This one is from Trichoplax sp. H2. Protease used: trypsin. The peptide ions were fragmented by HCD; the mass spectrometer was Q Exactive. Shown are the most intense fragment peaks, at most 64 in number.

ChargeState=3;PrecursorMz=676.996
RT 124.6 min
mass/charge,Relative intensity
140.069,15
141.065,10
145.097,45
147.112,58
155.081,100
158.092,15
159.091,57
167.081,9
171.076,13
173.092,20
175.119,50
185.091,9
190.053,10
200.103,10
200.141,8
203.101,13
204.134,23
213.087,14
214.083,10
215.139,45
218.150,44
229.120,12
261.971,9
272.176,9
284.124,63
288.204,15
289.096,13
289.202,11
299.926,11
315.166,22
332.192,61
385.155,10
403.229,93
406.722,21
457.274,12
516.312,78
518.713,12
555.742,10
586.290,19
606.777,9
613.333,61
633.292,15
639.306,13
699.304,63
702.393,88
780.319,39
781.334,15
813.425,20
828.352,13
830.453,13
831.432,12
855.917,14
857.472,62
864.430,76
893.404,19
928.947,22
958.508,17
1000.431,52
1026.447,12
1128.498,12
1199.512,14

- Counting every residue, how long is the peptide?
  Length: 19 residues.

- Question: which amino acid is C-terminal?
  Lysine (K).

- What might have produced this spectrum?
    ATEPDRNTDAGAQWLANAK: near certain, 99%

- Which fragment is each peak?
  155.081 -> b2-H2O, 403.229 -> y4, 702.393 -> y6, 516.312 -> y5, 864.430 -> y16++, 284.124 -> b3-H2O, 699.304 -> int(PDRNTD), 332.192 -> y3, 147.112 -> y1, 159.091 -> Imm-W, 1000.431 -> b9, 145.097 -> a2, 218.150 -> y2, 315.166 -> y3-NH3, 928.947 -> y17++, 173.092 -> b2, 813.425 -> y7-NH3, 958.508 -> y9, 855.917 -> y16-NH3++, 213.087 -> int(PD), 830.453 -> y7, 1128.498 -> b11, 200.103 -> int(AQ), 555.742 -> b11-H2O++, 185.091 -> int(PD-CO), 200.141 -> y2-H2O

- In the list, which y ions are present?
  y1, y2, y3, y4, y5, y6, y7, y9, y16 and y17.

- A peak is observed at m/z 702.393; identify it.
  For m/z 702.393, the assignment is y6: the last 6 residues (WLANAK), charge 1+.

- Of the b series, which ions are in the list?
  b2, b9 and b11.